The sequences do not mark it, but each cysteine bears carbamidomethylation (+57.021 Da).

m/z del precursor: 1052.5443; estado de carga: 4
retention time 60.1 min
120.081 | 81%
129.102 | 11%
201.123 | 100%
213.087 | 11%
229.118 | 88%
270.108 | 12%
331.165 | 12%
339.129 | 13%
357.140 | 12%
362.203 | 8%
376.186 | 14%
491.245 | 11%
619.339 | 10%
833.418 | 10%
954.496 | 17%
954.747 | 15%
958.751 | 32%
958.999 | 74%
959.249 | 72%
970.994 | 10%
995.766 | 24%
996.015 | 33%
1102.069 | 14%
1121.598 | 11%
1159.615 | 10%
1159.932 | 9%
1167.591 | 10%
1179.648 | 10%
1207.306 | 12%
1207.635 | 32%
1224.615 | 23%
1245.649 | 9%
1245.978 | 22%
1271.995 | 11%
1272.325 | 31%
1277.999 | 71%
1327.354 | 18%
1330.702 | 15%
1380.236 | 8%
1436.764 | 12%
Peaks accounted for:
| m/z | ion |
|---|---|
| 362.203 | y3+ +NTK |
| 491.245 | y4+ +E |
| 619.339 | y5+ +K |
| 1179.648 | y9+ |
| 833.418 | y13++ |
| 970.994 | y15++ +FK |
| 1102.069 | y17++ +VY |
| 1167.591 | y18++ +M |
| 1224.615 | y19++ +N |
| 1330.702 | y21++ +LV |
| 1380.236 | y22++ +V |
| 1436.764 | y23++ +L |
| 1121.598 | y28+++ |
| 1207.306 | y31+++ +GSI |
| 1245.649 | y32+++ +D |
| 1277.999 | y33+++ +P |
| 958.751 | y33++++ |
| 229.118 | b2+ +DL |
| 376.186 | b3+ +F |
| 1207.635 | b22++ |
| 129.102 | y1-H2O+ |
| 201.123 | a2+ |
| 213.087 | internal PD |
| 270.108 | internal PDG |
| 357.140 | internal PDGS |
| 120.081 | immonium F |
| 958.999 | y33++++ M+1 |
| 959.249 | y33++++ M+2 |
| 1245.978 | y32+++ M+1 |
Ranking:
* DLFPDGSISSSTKLVLVNMVYFKGQWDREFKKENTK - 0.99
PTMs: none; Molecular formula: C191H296N48O57S; Calculated monoisotopic mass: 4206.1460 Da; Precursor mass error: +0.5 ppm; Protein: Serpin B13 (SERPINB13, Q9UIV8); Protein's organism: Homo sapiens; Stretches of unproven order: D1-L2, G6-I8, S9-K13, L16-V17, V20-Y21, G24-D27, R28-K31, N34-K36

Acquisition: This one is from Homo sapiens. Proteolysis: trypsin. Peptide fragmentation: HCD.